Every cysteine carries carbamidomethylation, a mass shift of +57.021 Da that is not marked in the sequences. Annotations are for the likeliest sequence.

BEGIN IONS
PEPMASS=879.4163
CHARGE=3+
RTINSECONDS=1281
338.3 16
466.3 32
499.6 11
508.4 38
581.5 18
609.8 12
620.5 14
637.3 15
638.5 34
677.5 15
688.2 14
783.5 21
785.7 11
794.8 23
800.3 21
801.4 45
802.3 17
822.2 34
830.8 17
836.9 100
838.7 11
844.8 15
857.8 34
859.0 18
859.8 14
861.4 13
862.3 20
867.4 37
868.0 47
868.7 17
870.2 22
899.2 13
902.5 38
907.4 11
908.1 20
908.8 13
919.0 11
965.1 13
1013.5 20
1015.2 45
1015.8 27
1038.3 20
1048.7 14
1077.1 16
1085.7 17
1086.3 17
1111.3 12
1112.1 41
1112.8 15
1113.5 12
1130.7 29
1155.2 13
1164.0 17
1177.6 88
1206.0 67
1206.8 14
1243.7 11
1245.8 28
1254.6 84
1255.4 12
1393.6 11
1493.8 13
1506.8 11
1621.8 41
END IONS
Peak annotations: 466.3 y3, 581.5 y4, 638.5 y5, 801.4 y6, 902.5 y7, 508.4 y8^2, 1130.7 y9, 1243.7 y10, 794.8 y13^2, 908.1 y15^2, 965.1 y16^2, 1112.1 y18^2, 785.7 y19^3, 1206.0 y20^2, 1254.6 y21^2, 836.9 y21^3, 822.2 b7, 1048.7 b9, 1393.6 b12, 1506.8 b13, 1621.8 b14, 868.0 b15^2, 1086.3 b19^2, 1164.0 b20^2, 783.5 y6-H2O, 1113.5 y9-NH3, 1077.1 b19-H2O^2, 1155.2 b20-H2O^2, 1177.6 b10 or y19^2, 1245.8 b21^2 or y21-H2O^2, 802.3 y6 M+1
Shortlist: {"KPGMFFNPEESELDLTYGN[Deamidated]RYK": "good"}
Modifications: deamidation on N19; Precursor mass error: +0.2 ppm; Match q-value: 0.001; Protein match: Glucose-6-phosphate 1-dehydrogenase (G6PD, P11413); Protein's organism: Homo sapiens; Observed mass: 2635.227 Da

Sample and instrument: Species of origin: Homo sapiens. Proteins were subjected to digestion with trypsin. MS/MS on LTQ Orbitrap, fragmentation by CID. MS2 resolution: low (0.5 m/z tolerance).